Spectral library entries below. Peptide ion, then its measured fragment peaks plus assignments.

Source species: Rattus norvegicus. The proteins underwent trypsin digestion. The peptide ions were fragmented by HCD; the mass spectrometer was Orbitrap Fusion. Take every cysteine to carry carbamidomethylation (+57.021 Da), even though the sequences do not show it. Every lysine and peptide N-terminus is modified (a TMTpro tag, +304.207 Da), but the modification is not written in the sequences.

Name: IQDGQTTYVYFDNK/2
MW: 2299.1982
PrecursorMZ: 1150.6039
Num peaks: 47
139.2027 8
142.6400 8
145.9240 8
150.2274 8
153.4795 8
167.8549 9
170.6305 9
173.4972 94
173.5021 100
181.8027 9
202.4865 9
217.5074 10
227.7786 10
230.1703 47
233.1802 22
280.8385 11
305.2144 44 intact tag
319.0409 12
349.8533 11
388.2880 20
390.3038 52 a1
418.2983 66 b1
429.7502 11
451.3195 32 y1
453.2468 11
459.7823 11
546.3574 23 b2
548.3747 13
565.3625 47 y2
661.3839 42 b3
680.3892 26 y3
718.4084 15 b4
827.4571 17 y4
846.4626 20 b5
940.7971 13
947.5099 18 b6
990.5213 22 y5
1030.5458 11 b7-H2O
1045.3541 11
1146.8484 11
1212.6210 12
1338.1431 18
1436.1375 13
1535.7440 14
1540.3889 12
1546.9874 12
1915.8379 12
Posterior probability: 0.99

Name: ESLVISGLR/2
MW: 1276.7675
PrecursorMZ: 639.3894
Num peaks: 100
120.0808 10
136.0758 11
143.1178 4
156.0767 4
158.0924 14 y1-NH3
159.0915 4
173.4974 23
173.5022 22
175.1189 52 y1
183.1490 3
193.1068 3
199.7341 3
201.1233 5
230.1702 22
233.1801 7
248.1944 3
261.0873 3
262.3203 4
271.1764 6 y2-NH3
275.9138 3
282.0554 3
282.4266 3
300.1917 4 internal SLV
301.3389 3
303.2694 3
305.2141 12 intact tag
307.1396 3
308.0770 4
312.1685 3
312.1778 15
323.2250 14
328.1975 6 y3-NH3
338.5099 3
343.8141 3
345.2239 5 y3
388.2881 5
406.2622 7 a1
415.2291 9 y4-NH3
418.2979 7
419.2570 5
420.2416 6
432.2566 10 y4
433.2729 3
434.2569 20 b1
436.2543 4
451.3198 29
473.3635 3
507.2718 3
518.3245 8
521.2889 10 b2
522.3553 5
533.3242 3
535.2664 4
536.8125 4
545.3410 10 y5
563.2938 4
573.3034 4
578.3284 4
599.5656 3
604.3884 3
608.0416 7
630.3854 9 precursor-H2O++
634.3724 32 b3
644.4083 6 y6
671.9022 4
683.0582 3
691.6987 3
693.6908 4
696.3380 7
698.3362 4
705.4427 5 a4
725.3991 5
733.4407 36 b4
757.4923 5 y7
766.1332 3
831.4904 4
844.5243 34 y8
846.5258 9 b5
913.0026 4
972.5689 3 b7-H2O
973.5684 6
990.5802 4 b7
992.6973 3
1036.5670 4
1045.5995 4
1048.6099 10
1057.6038 4
1091.6360 5
1099.6129 13
1102.6237 4
1103.6416 5
1104.6285 10
1116.6379 51
1117.6368 100
1120.6472 59
1121.6508 77
1146.6383 5
1148.6440 6
1151.6525 6
1215.1635 3
Posterior probability: 0.99

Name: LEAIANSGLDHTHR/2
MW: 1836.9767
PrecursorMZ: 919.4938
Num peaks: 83
120.0807 1
136.0619 3
136.0756 2
141.9680 1
144.6240 1
149.2293 1
156.5709 2
158.0923 2 y1-NH3
158.9319 1
173.5003 18
175.1190 15 y1
230.1702 15
232.1770 4
233.1802 5
239.1137 2
295.1518 3 y2-NH3
305.2142 12 intact tag
312.1777 3 y2
323.2248 4
333.1879 35
348.2560 3
388.2878 2
390.3033 7 a1
403.1861 2
403.2015 2
413.2249 2 y3
413.8840 2
418.2986 15 b1
424.1466 5
431.1876 2
434.2567 10
451.3197 8
468.2784 3
486.2893 2
533.2569 3 y4-NH3
533.3246 6
547.3409 7 b2
548.3729 3
550.2840 37 y4
583.3049 5
618.3784 8 b3
636.4255 2
641.3352 4
649.4211 2
657.3591 2
719.8879 2
731.4625 5 b4
747.4577 4
766.9680 2
802.4985 3 b5
849.3896 4
853.4762 3
853.9370 3
855.4845 2
862.9432 100
876.4974 3
886.9813 2
901.5282 2
910.9821 3 precursor-NH3++
1060.6038 2 b8
1089.5193 2 y10-H2O
1091.5154 3
1107.5273 5 y10
1164.5929 3
1192.5983 4
1248.2626 2
1256.6007 2
1288.7056 3 b10
1291.6404 7 y12
1329.2417 2
1392.6974 5
1420.6907 5 y13
1563.7408 4
1564.7460 6
1567.7549 7
1569.7616 8
1601.7357 2
1607.8037 2
1676.8363 3
1677.8535 7
1680.8567 3
1682.8632 7
1706.7449 2
Posterior probability: 0.99

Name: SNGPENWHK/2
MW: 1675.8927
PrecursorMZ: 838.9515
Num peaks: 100
136.0619 4
152.0566 8
159.0916 4 W immonium
173.1498 3
173.4994 13
179.1697 3
230.1702 37
232.1769 10
233.1803 13
248.1936 4
296.1504 2 internal WH-CO
305.2143 45 intact tag
324.1457 2 internal WH
341.1454 6 internal PEN
359.2161 3
364.2516 6 a1
374.2357 2
388.2878 20
392.2464 29 b1
398.1667 2 internal NGPE
409.2729 5
434.2585 4
450.3170 4
451.3198 100 y1
461.3043 2
478.2944 6 a2
488.2783 4 b2-H2O
506.2892 28 b2
511.2938 2
535.3153 4 a3
557.8012 3 y6++
563.3105 29 b3
570.3694 3 y2-H2O
586.3125 2 y7++
587.3770 2
588.3787 91 y2
619.4092 8
643.3334 3 y8++
660.3633 2 b4
686.8488 3
721.3048 4
741.4374 3
761.4108 8 a5
774.4587 29 y3
789.4058 21 b5
806.4318 3
821.4326 3
829.9478 10 precursor-H2O++
830.4420 13 precursor-NH3++
835.3485 2
858.4265 3
871.4754 4 y4-NH3
875.4541 8 a6
885.4372 3 b6-H2O
886.4236 5 b6-NH3
888.5006 15 y4
903.4490 50 b6
1011.4824 3
1017.4938 2
1017.5491 3 y5
1037.4578 3
1043.5204 3
1044.5051 4
1045.5370 3
1061.5333 23 a7
1066.4514 3
1067.4490 3
1069.4584 2
1071.4674 4
1071.5214 2 b7-H2O
1089.5283 26 b7
1114.5952 10 y6
1171.6156 15 y7
1198.5908 8 a8
1209.5615 3 b8-NH3
1226.5861 15 b8
1243.6075 3
1244.6011 9
1268.6365 4 y8-NH3
1285.6604 9 y8
1356.6271 3
1362.6459 2
1364.6538 2
1372.6913 6
1444.7261 3
1447.7402 5
1480.7205 3
1484.7350 3
1487.7402 3
1498.7419 9
1499.7426 11
1501.7499 6
1503.7593 8
1504.7576 11
1515.7643 16
1516.7634 41
1519.7727 20
1520.7769 21
1521.7806 32
1522.7809 34
Posterior probability: 0.99

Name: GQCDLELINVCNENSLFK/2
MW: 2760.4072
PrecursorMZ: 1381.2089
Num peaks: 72
120.0722 3
135.9648 4
136.5874 4
137.8222 4
142.5381 4
144.3313 4
146.0458 5
146.7897 4
148.4935 4
149.9279 4
150.0872 4
150.4960 4
151.2189 4
157.8242 4
162.3064 4
172.8837 4
173.4991 100
176.0033 5
182.7879 5
196.1363 4
197.5081 4
218.6230 5
219.2576 5
220.4104 6
228.1742 6
230.1703 35
233.1802 7
243.4801 5
247.0673 5
276.0647 7 internal CD
282.8042 4
295.2522 5
305.2145 28 intact tag
307.6105 5
362.2356 19 b1
364.5585 6
368.9820 5
394.6973 5
415.2704 6
449.3123 6
451.3198 68 y1
462.2991 15 a2
490.2943 24 b2
541.2242 6
546.8175 6
550.7208 6
598.3878 41 y2
622.3290 6 a3
639.3824 12
651.3309 7
711.4727 16 y3
723.8833 6
765.3513 57 b4
772.6600 6
786.4016 6
798.5035 12 y4
878.4346 22 b5
897.0863 6
912.5460 11 y5
922.4589 7
979.4803 9 a6
981.9653 6
991.0940 6
1007.4762 53 b6
1114.6434 6
1120.5623 44 b7
1233.6489 15 b8
1234.6530 16 b8 iso1
1275.6920 6
1315.6595 11 y8
1347.6875 9 b9
1348.6924 11 b9 iso1
Posterior probability: 0.99

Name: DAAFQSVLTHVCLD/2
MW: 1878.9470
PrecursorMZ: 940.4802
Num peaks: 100
120.0808 19 F immonium
159.1127 5
167.0926 4
173.4989 11
175.1189 3
193.1083 7
195.0875 6
198.0872 14 internal QS-H2O
209.1396 32 internal HV-CO
211.1189 17 internal TH-CO
215.1389 8 internal LT
216.0979 4 internal QS
221.1033 6 internal TH-H2O
230.1701 12
232.1767 3
233.1804 5
237.1346 36 internal HV
239.1137 34 internal TH
243.0796 4
246.1269 13 internal CL-CO
260.1062 17 internal VC
274.1218 9 internal CL
276.1342 11 internal FQ
288.1454 19
296.1970 4 internal VLT-H2O
297.1556 3
305.2141 8 intact tag
306.1558 4
314.2072 3 internal VLT
334.1873 6 internal LTH-H2O
338.1821 26 internal THV
345.1555 10
352.1977 17 internal LTH
355.1954 27
363.7087 7
379.1545 7
397.1649 11 internal HVC
407.1593 12 y3
407.2029 4
419.2247 26
420.2412 45 b1
423.2713 5
448.7440 4
451.2661 12 internal VLTH
451.3198 6
453.7355 100
462.7407 54
463.2833 4 a2
489.2722 5
491.2783 26 b2
498.2127 9 internal THVC
498.2775 5
503.2697 70
506.2272 4 y4
510.2488 6 internal HVCL
512.2747 13
520.2868 4
534.3206 7 a3
561.3126 4
562.3152 89 b3
568.8170 9
583.3021 4
610.3348 4
611.2963 8
619.3406 23
634.3724 5
643.2864 23 y5
651.8593 4
656.8693 4
664.8672 10
665.8574 4
673.8729 17
678.8649 28 b10-H2O++
681.3885 11 a4
687.8701 27 b10++
709.3837 64 b4
723.4069 10
726.4104 5
728.9146 3
737.4045 17 b11++
744.3344 11 y6
771.9153 12
803.4224 9
809.4460 6 a5
817.4197 18 b12++
837.4420 50 b5
857.4183 6 y7
896.4796 6 a6
906.4637 56 b6-H2O
924.4739 64 b6
977.5361 4
995.5479 12 a7
1005.5317 28 b7-H2O
1023.5425 54 b7
1136.6267 45 b8
1193.6481 6
1209.6792 4 a9
1219.6638 39 b9-H2O
1237.6742 37 b9
1724.8340 4
Posterior probability: 0.99